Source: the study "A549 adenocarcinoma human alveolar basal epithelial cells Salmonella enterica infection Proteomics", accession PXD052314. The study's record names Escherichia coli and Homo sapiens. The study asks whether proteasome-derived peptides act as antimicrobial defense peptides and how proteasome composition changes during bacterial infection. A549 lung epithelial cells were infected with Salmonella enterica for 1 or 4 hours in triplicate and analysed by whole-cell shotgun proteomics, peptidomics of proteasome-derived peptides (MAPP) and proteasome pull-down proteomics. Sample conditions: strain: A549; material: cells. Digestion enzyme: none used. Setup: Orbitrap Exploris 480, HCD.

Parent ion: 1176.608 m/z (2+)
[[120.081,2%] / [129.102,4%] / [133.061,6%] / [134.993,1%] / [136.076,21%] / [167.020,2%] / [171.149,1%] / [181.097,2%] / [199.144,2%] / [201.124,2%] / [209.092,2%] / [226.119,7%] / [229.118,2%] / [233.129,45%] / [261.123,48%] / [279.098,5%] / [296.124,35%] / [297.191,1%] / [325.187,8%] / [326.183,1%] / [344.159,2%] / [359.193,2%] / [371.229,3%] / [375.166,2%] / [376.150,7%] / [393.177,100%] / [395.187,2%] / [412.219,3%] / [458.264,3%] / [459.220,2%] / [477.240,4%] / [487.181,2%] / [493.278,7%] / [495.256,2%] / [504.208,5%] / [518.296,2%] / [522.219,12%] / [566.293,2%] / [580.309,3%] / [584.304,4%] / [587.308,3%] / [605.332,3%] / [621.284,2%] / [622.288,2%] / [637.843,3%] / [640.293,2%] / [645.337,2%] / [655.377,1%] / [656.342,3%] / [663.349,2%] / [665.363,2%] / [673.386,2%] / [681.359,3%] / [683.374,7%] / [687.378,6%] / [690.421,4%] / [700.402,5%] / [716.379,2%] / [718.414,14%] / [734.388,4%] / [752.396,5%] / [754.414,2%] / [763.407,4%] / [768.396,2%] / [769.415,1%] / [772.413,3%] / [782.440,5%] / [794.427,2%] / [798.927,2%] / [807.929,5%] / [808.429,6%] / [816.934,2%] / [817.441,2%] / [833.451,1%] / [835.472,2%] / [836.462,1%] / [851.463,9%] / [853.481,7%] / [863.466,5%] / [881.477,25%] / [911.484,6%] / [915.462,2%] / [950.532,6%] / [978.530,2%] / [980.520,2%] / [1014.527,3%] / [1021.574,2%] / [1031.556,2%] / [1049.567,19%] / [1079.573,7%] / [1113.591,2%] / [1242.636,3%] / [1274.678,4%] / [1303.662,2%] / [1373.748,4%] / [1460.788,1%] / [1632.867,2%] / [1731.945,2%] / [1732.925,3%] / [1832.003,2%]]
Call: KLEFSIYPAPQVSTAVVEPYN
ID confidence: almost certain, 99%
Calculated mass: 2351.2049 Da
Backbone bonds with an ion: 16 of 20
Measured neutral mass: 2351.201 Da
Order not fixed by the main ion series: K1-E3, P10-Q11, T14-A15
Ion assignments:
120.081,immonium F
133.061,y1
136.076,immonium Y
171.149,VV-CO internal
199.144,VV internal
201.124,SI internal
226.119,PQ internal
229.118,VE internal
233.129,YP-CO internal
261.123,YP internal
279.098,y2-NH3
296.124,y2
325.187,PQV internal
359.193,VSTA internal
371.229,b3
375.166,y3-H2O
376.150,y3-NH3
393.177,y3
412.219,PQVS internal
493.278,PAPQV internal
504.208,y4-H2O
518.296,b4
522.219,y4
580.309,PAPQVS internal
584.304,PQVSTA internal
605.332,b5
621.284,y5
637.843,b11^2+
687.378,b12^2+
690.421,a6
700.402,b6-H2O
718.414,b6
772.413,b14-H2O^2+
807.929,b15-H2O^2+
808.429,b15-NH3^2+
816.934,b15^2+
817.441,b15^2+ isotope
853.481,a7
863.466,b7-H2O
881.477,b7
950.532,a8
978.530,b8
980.520,b18^2+
1021.574,a9
1031.556,b9-H2O
1049.567,b9
1274.678,b11
1303.662,y12
1373.748,b12
1460.788,b13
1632.867,b15
1731.945,b16